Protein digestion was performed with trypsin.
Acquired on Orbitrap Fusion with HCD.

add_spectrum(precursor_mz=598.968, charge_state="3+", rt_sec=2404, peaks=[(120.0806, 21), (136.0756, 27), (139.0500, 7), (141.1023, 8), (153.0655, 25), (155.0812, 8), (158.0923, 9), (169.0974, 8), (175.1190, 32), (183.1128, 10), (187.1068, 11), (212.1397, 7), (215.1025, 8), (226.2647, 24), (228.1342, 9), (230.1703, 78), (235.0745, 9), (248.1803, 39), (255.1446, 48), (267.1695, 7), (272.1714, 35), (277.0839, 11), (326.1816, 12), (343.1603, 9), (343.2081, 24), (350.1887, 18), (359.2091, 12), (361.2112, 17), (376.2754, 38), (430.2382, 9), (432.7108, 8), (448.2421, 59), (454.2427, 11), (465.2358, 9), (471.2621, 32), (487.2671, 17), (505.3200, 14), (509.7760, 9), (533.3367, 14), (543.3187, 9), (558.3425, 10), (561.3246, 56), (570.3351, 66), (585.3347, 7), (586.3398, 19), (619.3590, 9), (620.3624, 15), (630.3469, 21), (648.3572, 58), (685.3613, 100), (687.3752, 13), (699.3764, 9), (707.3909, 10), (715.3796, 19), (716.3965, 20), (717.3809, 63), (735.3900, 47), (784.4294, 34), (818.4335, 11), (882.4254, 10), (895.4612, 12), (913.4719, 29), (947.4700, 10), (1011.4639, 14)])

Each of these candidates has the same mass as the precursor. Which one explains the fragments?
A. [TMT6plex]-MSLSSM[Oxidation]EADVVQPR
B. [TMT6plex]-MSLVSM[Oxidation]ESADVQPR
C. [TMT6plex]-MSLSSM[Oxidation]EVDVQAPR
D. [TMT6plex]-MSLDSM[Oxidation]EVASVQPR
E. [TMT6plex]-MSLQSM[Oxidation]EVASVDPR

C, i.e. [TMT6plex]-MSLSSM[Oxidation]EVDVQAPR.

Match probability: 0.99
Assignments:
- 175.1190: y1
- 272.1714: y2
- 343.2081: y3
- 471.2621: y4
- 570.3351: y5
- 685.3613: y6
- 784.4294: y7
- 913.4719: y8
- 361.2112: b1
- 448.2421: b2
- 561.3246: b3
- 648.3572: b4
- 735.3900: b5
- 882.4254: b6
- 1011.4639: b7
- 158.0923: y1-NH3
- 255.1446: y2-NH3
- 326.1816: y3-NH3
- 454.2427: y4-NH3
- 895.4612: y8-H2O
- 543.3187: b3-H2O
- 630.3469: b4-H2O
- 717.3809: b5-H2O
- 947.4700: b7-CH4SO
- 620.3624: a4
- 707.3909: a5
- 141.1023: int. AP-CO
- 169.0974: int. AP
- 187.1068: int. VD-CO
- 215.1025: int. VD
- 228.1342: int. VQ
- 235.0745: int. SM[Oxidation]
- 277.0839: int. M[Oxidation]E
- 343.1603: int. DVQ
- 230.1703: intact tag